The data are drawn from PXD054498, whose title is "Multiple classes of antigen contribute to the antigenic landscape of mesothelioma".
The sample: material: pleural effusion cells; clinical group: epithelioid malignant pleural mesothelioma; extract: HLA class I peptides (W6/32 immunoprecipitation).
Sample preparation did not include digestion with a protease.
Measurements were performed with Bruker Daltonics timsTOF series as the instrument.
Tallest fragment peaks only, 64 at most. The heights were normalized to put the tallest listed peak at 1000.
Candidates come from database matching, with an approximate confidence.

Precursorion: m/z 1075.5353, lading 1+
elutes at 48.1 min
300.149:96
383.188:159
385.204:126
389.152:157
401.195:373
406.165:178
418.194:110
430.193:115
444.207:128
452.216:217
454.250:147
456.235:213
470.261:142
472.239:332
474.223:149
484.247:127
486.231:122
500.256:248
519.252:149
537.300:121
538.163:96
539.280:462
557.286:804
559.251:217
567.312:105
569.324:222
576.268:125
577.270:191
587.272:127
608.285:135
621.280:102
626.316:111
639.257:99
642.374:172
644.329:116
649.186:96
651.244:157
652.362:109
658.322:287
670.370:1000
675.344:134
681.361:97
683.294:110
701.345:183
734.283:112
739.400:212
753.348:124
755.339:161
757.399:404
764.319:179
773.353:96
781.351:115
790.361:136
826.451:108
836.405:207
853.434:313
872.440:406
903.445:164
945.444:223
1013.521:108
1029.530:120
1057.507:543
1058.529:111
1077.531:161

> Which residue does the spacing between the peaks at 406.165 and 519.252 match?
With a residue mass of 113.084, leucine or isoleucine (L/I) matches the gap of 113.087.

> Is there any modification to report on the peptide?
No modifications to list.

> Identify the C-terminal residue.
Tryptophan, written W.

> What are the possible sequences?
TALDVGLSNW 0.99

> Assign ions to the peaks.
300.149 is internal ALD, 385.204 is internal LDVG, 401.195 is b4, 406.165 is y3, 500.256 is b5, 519.252 is y4, 539.280 is b6-H2O, 557.286 is b6, 559.251 is y5-NH3, 576.268 is y5, 642.374 is a7, 652.362 is b7-H2O, 658.322 is y6-NH3, 670.370 is b7, 675.344 is y6, 739.400 is b8-H2O, 757.399 is b8, 773.353 is y7-NH3, 790.361 is y7, 853.434 is b9-H2O, 903.445 is y8, 1057.507 is prec-H2O

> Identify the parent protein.
Solute carrier family 35 member C2 (SLC35C2, Q9NQQ7), residues 94 to 103.

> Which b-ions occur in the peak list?
b4, b5, b6, b7 and b8.

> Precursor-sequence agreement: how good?
Taking 1075.5419 as the calculated m/z, the error equals -6.1 ppm.

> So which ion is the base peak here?
m/z 670.370 is labelled b7, which refers to the first 7 residues (TALDVGL), charge 1+.